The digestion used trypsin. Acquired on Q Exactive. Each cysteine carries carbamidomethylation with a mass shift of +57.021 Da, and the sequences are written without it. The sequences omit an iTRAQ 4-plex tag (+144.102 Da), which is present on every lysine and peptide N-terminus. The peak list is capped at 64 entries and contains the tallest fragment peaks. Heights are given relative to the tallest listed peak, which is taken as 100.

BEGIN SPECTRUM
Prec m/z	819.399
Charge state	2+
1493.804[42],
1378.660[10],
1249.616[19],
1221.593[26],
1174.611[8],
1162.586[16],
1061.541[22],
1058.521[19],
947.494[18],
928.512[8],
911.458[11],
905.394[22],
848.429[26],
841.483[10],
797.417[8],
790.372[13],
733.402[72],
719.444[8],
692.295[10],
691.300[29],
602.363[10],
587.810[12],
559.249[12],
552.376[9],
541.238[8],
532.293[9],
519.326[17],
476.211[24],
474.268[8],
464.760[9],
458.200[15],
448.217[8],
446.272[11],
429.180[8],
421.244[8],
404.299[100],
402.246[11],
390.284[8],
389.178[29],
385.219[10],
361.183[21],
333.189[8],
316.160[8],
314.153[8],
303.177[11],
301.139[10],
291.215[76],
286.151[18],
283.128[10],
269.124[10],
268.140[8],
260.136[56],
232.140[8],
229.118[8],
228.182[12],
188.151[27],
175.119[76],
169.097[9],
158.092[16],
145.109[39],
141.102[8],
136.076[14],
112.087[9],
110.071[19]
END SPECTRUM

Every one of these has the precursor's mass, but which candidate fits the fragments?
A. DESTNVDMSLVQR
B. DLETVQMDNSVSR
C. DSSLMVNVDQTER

A
Match counts for b and y ions: 17 for A, 3 for B and 3 for C.

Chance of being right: 0.99
Peaks accounted for:
* 175.119 = y1
* 303.177 = y2
* 402.246 = y3
* 602.363 = y5
* 733.402 = y6
* 848.429 = y7
* 947.494 = y8
* 1061.541 = y9
* 1162.586 = y10
* 1249.616 = y11
* 1378.660 = y12
* 260.136 = b1
* 389.178 = b2
* 476.211 = b3
* 691.300 = b5
* 790.372 = b6
* 905.394 = b7
* 158.092 = y1-NH3
* 286.151 = y2-NH3
* 385.219 = y3-NH3
* 458.200 = b3-H2O
* 559.249 = b4-H2O
* 232.140 = a1
* 361.183 = a2
* 448.217 = a3
* 112.087 = immonium R-NH3
* 145.109 = cleaved tag